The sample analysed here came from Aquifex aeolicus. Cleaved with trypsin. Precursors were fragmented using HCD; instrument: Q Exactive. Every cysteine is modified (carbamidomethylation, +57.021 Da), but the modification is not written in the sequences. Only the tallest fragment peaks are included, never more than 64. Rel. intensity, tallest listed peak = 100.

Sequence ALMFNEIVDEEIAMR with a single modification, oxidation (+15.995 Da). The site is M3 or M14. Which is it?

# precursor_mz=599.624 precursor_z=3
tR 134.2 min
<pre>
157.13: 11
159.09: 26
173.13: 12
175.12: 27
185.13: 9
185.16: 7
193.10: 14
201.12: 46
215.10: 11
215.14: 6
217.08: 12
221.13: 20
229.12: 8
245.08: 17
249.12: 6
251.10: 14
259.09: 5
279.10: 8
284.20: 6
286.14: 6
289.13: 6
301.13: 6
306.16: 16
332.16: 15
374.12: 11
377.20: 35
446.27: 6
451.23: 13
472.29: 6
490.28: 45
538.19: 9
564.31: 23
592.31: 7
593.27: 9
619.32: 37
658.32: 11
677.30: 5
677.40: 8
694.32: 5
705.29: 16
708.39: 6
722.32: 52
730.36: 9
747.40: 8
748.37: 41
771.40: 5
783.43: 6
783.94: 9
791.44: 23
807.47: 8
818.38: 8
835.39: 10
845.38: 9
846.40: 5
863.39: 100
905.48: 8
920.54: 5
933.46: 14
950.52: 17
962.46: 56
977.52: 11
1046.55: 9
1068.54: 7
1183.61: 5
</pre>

On the basis of b6 at 722.32, y7 at 863.39 and y8 at 962.46, the site that fits is M3, not M14. ALM(ox)FNEIVDEEIAMR, with M3 as the site.

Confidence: high
What each peak is: 157.13 (a2) | 175.12 (y1) | 185.13 (b2) | 215.10 (int(VD)) | 217.08 (int(DE-CO)) | 245.08 (int(DE)) | 259.09 (int(EE)) | 289.13 (y2-NH3) | 306.16 (y2) | 332.16 (b3) | 374.12 (int(DEE)) | 377.20 (y3) | 490.28 (y4) | 538.19 (int(M(ox)FNE)) | 593.27 (b5) | 619.32 (y5) | 658.32 (b6-CH4SO) | 694.32 (a6) | 705.29 (b6-NH3) | 722.32 (b6) | 730.36 (y6-H2O) | 748.37 (y6) | 771.40 (b7-CH4SO) | 818.38 (b7-NH3) | 845.38 (y7-H2O) | 863.39 (y7) | 962.46 (y8)
Probable second peptide in the scan: DIGLIVHLSASTDLSPR [z=3] - 229.12 (b2) | 286.14 (b3) | 472.29 (y4) | 933.46 (y9) | 1046.55 (y10) | 1183.61 (y11)